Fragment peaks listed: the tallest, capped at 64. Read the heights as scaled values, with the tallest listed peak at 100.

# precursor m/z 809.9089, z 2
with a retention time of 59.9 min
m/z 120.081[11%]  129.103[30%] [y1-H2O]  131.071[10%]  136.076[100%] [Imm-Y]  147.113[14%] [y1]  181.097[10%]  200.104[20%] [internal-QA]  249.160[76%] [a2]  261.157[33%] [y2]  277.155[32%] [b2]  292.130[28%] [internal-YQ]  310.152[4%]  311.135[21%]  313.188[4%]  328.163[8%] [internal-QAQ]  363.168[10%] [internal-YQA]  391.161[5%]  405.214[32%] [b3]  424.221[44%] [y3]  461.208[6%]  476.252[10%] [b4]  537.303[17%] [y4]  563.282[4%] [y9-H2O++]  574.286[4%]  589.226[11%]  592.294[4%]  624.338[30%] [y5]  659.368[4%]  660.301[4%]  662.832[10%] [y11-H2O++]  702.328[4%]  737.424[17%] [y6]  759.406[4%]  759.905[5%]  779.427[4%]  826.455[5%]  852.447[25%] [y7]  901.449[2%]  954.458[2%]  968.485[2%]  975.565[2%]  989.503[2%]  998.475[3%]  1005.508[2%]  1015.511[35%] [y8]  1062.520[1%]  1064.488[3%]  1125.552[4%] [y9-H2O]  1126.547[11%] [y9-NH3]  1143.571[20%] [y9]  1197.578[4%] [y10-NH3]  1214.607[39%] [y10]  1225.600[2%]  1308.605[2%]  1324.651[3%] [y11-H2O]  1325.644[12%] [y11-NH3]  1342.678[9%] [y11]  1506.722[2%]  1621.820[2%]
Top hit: LYQAQYDLSIYNK
How sure: confident, 99%
Mass error: -0.4 ppm
Explained intensity: 82%
From protein: Merozoite surface protein 1 (MSP1, Q8I0U8)
Order taken from the database: L1-Y2

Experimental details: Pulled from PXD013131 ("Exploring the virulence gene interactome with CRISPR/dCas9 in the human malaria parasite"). Material from Plasmodium falciparum 3D7 was analysed. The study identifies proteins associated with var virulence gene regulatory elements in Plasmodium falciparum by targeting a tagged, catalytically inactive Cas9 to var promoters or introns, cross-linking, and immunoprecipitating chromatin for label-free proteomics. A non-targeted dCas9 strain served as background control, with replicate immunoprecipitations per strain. Recorded for this sample: strain: 3D7. Protease for the digest: trypsin. Acquisition: HCD on Q Exactive HF-X.